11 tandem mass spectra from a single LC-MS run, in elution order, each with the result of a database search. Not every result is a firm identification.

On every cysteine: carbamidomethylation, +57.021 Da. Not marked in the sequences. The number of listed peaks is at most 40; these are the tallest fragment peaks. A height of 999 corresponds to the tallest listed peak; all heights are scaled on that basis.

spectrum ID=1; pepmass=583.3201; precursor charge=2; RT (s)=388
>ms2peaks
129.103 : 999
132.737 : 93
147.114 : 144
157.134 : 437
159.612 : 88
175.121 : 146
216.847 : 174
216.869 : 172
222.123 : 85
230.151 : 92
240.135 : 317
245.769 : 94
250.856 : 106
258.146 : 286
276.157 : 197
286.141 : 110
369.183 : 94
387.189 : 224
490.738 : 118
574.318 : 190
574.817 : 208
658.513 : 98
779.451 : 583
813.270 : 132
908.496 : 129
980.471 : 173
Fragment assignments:
| m/z | ion |
|---|---|
| 175.121 | y1 +R |
| 779.451 | y6 |
| 908.496 | y7 +E |
| 258.146 | b2 +EK |
| 387.189 | b3 +E |
| 240.135 | b2-H2O |
| 369.183 | b3-H2O |
| 230.151 | a2 |
| 574.318 | prec-H2O++ |
| 574.817 | prec-NH3++ |
Match: EKEPEHIKR 90%
Mods: none | Calculated monoisotopic mass: 1164.6251 Da | Mass error: +0.5 ppm | Bonds covered: 3 of 8

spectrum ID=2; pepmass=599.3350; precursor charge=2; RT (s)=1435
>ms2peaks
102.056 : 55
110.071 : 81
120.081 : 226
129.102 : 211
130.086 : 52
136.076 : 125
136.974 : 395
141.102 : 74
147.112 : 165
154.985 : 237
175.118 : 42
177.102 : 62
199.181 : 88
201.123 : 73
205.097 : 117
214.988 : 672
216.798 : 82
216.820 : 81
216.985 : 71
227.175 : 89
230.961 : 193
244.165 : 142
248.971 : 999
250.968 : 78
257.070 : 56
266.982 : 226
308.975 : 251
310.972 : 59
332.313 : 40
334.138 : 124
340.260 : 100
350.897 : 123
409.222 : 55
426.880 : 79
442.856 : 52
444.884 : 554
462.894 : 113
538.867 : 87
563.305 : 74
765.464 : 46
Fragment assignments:
| m/z | ion |
|---|---|
| 147.112 | y1 +K |
| 244.165 | y2 +P |
| 765.464 | y7 |
| 205.097 | b2 +FG |
| 334.138 | b3 +E |
| 129.102 | y1-H2O |
| 130.086 | y1-NH3 |
| 177.102 | a2 |
| 102.056 | Imm-E |
| 110.071 | Imm-H |
| 120.081 | Imm-F |
Match: FGEVASIHLPK 99%
Mods: none | Calculated monoisotopic mass: 1196.6554 Da | Mass error: +0.1 ppm | Bonds covered: 5 of 10

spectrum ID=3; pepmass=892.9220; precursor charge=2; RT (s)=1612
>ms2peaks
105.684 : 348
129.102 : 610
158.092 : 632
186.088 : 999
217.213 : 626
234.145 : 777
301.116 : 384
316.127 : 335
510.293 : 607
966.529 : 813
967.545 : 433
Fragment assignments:
| m/z | ion |
|---|---|
| 234.145 | y2 +SK |
| 510.293 | y4 +YI |
| 966.529 | y8 |
| 186.088 | b2 +NA |
| 301.116 | b3 +D |
| 129.102 | y1-H2O |
| 158.092 | a2 |
Match: NADSSEQSPLM(ox)VYISK 90%
Mods: oxidation on M11 | Calculated monoisotopic mass: 1783.8298 Da | Mass error: -0.2 ppm | Bonds covered: 5 of 15

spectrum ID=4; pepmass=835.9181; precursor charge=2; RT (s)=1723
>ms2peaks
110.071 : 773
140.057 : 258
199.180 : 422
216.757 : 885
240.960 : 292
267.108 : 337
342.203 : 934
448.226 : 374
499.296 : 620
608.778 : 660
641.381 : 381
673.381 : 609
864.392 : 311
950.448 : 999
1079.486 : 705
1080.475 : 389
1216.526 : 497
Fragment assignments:
| m/z | ion |
|---|---|
| 499.296 | y4 |
| 950.448 | y8 |
| 1079.486 | y9 +E |
| 608.778 | y10++ +H |
| 342.203 | b3 +LID |
| 199.180 | a2 |
| 267.108 | internal-HE |
| 110.071 | Imm-H |
Match: LIDLHESGFCPLNR 90%
Mods: only the fixed ones | Calculated monoisotopic mass: 1669.8246 Da | Mass error: -1.8 ppm | Bonds covered: 5 of 13

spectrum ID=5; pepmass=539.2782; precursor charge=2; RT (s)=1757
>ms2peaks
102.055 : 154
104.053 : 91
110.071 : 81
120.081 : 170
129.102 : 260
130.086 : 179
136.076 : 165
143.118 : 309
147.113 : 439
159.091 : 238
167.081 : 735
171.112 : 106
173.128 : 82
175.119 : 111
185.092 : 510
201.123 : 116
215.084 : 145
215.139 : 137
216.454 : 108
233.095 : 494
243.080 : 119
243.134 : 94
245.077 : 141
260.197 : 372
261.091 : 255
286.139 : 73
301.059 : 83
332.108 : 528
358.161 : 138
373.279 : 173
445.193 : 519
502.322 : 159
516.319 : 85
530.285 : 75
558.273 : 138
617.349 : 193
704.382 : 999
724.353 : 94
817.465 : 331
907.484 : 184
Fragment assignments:
| m/z | ion |
|---|---|
| 147.113 | y1 +K |
| 260.197 | y2 +L |
| 373.279 | y3 +L |
| 502.322 | y4 +E |
| 617.349 | y5 +D |
| 704.382 | y6 +S |
| 817.465 | y7 +I |
| 261.091 | b2 +EM |
| 129.102 | y1-H2O |
| 130.086 | y1-NH3 |
| 243.080 | b2-H2O |
| 102.055 | a1 |
| 233.095 | a2 |
| 173.128 | internal-IS-CO |
| 201.123 | internal-IS |
| 215.139 | internal-EL-CO |
| 243.134 | internal-EL |
| 245.077 | internal-DE |
| 332.108 | internal-SDE |
| 358.161 | internal-DEL |
| 445.193 | internal-ISDE |
| 104.053 | Imm-M |
Match: EMISDELLK 99%
Mods: none | Calculated monoisotopic mass: 1076.5424 Da | Mass error: -0.5 ppm | Bonds covered: 7 of 8

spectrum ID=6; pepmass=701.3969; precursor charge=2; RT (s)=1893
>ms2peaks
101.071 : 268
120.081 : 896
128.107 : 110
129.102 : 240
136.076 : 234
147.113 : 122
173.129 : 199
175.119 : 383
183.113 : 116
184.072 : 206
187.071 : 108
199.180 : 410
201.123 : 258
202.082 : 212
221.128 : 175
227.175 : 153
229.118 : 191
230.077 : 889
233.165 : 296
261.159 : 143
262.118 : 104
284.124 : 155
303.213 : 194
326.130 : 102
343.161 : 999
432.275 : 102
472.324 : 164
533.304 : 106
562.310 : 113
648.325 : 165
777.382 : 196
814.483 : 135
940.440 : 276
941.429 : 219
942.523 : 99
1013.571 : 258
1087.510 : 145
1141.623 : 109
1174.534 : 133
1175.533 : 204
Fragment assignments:
| m/z | ion |
|---|---|
| 175.119 | y1 +R |
| 472.324 | y4 +LIA |
| 814.483 | y7 +NLD |
| 942.523 | y8 +Q |
| 1013.571 | y9 +A |
| 1141.623 | y10 +Q |
| 261.159 | b2 +FL |
| 562.310 | y10-H2O++ |
| 233.165 | a2 |
| 343.161 | internal-NLD |
| 101.071 | Imm-Q |
| 120.081 | Imm-F |
Match: FLQAQNLDLIAR 99%
Mods: none | Calculated monoisotopic mass: 1400.7776 Da | Mass error: +1.2 ppm | Bonds covered: 6 of 11

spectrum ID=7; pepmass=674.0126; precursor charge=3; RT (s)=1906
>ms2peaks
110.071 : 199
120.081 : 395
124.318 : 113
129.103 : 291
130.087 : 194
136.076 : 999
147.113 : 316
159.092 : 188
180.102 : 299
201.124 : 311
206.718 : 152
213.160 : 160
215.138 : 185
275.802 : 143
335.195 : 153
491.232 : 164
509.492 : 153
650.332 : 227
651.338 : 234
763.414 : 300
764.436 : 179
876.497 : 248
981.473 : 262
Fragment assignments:
| m/z | ion |
|---|---|
| 147.113 | y1 +K |
| 335.195 | y3 +ST |
| 650.332 | y6 +SDL |
| 763.414 | y7 +I |
| 876.497 | y8 +L |
| 981.473 | b9 |
| 491.232 | b9++ |
| 129.103 | y1-H2O |
| 130.087 | y1-NH3 |
| 159.092 | y3-H2O++ |
| 201.124 | internal-SI |
| 110.071 | Imm-H |
| 136.076 | Imm-Y |
Match: HTSIIGENEYLISDLSTK 90%
Mods: none | Calculated monoisotopic mass: 2019.0161 Da | Mass error: -0.0 ppm | Bonds covered: 6 of 17

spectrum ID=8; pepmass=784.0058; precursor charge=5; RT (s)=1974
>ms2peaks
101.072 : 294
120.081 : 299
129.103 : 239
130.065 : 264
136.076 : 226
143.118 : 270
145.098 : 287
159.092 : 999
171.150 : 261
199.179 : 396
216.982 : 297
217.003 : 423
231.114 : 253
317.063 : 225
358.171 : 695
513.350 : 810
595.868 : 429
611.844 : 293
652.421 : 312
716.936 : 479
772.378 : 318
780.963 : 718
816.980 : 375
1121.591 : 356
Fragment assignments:
| m/z | ion |
|---|---|
| 513.350 | y4 |
| 595.868 | y10++ |
| 652.421 | y11++ +I |
| 716.936 | y12++ +E |
| 780.963 | y13++ +Q |
| 358.171 | b4 |
| 145.098 | a2 |
| 101.072 | Imm-Q |
Match: TANAVVDENGSIMIHTLEGAM(ox)NAQEIPIRPVDKPLR 30%; or TANAVVDENGSIM(ox)IHTLEGAMNAQEIPIRPVDKPLR 30%
The fragments leave the site open.

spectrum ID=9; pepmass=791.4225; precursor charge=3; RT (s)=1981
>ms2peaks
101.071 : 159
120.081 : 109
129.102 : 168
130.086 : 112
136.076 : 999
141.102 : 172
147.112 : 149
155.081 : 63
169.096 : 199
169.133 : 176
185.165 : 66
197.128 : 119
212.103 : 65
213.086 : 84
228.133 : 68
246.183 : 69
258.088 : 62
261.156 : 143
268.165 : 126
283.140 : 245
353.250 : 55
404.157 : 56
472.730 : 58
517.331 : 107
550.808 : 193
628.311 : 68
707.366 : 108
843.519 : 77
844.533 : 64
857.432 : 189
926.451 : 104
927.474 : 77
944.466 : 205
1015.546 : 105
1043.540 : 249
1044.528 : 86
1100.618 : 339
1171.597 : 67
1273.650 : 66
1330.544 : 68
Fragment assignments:
| m/z | ion |
|---|---|
| 147.112 | y1 +K |
| 246.183 | y2 +V |
| 517.331 | y5 +GTI |
| 843.519 | y8 +LNV |
| 1100.618 | y10 +PC |
| 550.808 | y10++ |
| 857.432 | b7 |
| 944.466 | b8 +S |
| 472.730 | b8++ |
| 1043.540 | b9 +V |
| 1171.597 | b10 +Q |
| 129.102 | y1-H2O |
| 130.086 | y1-NH3 |
| 197.128 | b2-H2O |
| 926.451 | b8-H2O |
| 628.311 | b11-NH3++ |
| 1015.546 | a9 |
| 101.071 | Imm-Q |
Match: TLREEIDSVQTPCLNVGTIVK 90%
Mods: only the fixed ones | Calculated monoisotopic mass: 2371.2417 Da | Mass error: +1.7 ppm | Bonds covered: 9 of 20

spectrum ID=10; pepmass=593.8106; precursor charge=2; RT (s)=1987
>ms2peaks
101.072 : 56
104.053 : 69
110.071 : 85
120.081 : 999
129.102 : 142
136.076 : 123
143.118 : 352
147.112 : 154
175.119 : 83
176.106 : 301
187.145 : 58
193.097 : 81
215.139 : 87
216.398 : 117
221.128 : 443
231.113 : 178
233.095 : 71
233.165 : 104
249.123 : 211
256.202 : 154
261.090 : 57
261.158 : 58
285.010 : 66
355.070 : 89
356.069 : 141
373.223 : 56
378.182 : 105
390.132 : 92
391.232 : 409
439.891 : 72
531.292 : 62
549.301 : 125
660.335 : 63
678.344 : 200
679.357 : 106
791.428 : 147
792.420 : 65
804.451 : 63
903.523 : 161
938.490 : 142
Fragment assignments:
| m/z | ion |
|---|---|
| 147.112 | y1 +K |
| 391.232 | y3 +PF |
| 549.301 | y5 +GT |
| 678.344 | y6 +E |
| 791.428 | y7 +I |
| 938.490 | y8 +F |
| 249.123 | b2 +FT |
| 129.102 | y1-H2O |
| 373.223 | y3-H2O |
| 531.292 | y5-H2O |
| 660.335 | y6-H2O |
| 231.113 | b2-H2O |
| 378.182 | b3-H2O |
| 221.128 | a2 |
| 233.165 | internal-FI-CO |
| 261.158 | internal-FI |
| 120.081 | Imm-F |
Match: FTFIEGTPFK 99%
Mods: none | Calculated monoisotopic mass: 1185.6070 Da | Mass error: -0.3 ppm | Bonds covered: 6 of 9

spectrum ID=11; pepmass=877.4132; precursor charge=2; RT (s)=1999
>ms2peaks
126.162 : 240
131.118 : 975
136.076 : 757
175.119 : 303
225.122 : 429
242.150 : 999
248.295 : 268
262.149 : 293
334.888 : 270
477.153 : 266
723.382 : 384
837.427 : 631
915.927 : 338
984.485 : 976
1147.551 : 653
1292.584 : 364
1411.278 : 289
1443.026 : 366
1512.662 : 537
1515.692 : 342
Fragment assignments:
| m/z | ion |
|---|---|
| 175.119 | y1 +R |
| 262.149 | y2 +S |
| 723.382 | y6 |
| 837.427 | y7 +N |
| 984.485 | y8 +F |
| 1147.551 | y9 +Y |
| 1512.662 | y12 +SDY |
| 242.150 | b2 +LQ |
| 1292.584 | y10-H2O |
| 225.122 | b2-NH3 |
| 136.076 | Imm-Y |
Match: LQSDYYFNSFNISR 99%
Mods: none | Calculated monoisotopic mass: 1752.8107 Da | Mass error: +0.6 ppm | Bonds covered: 7 of 13

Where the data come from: This one is from Anncaliia algerae. The digesting enzyme was trypsin. Run on Q Exactive HF, fragmented with HCD.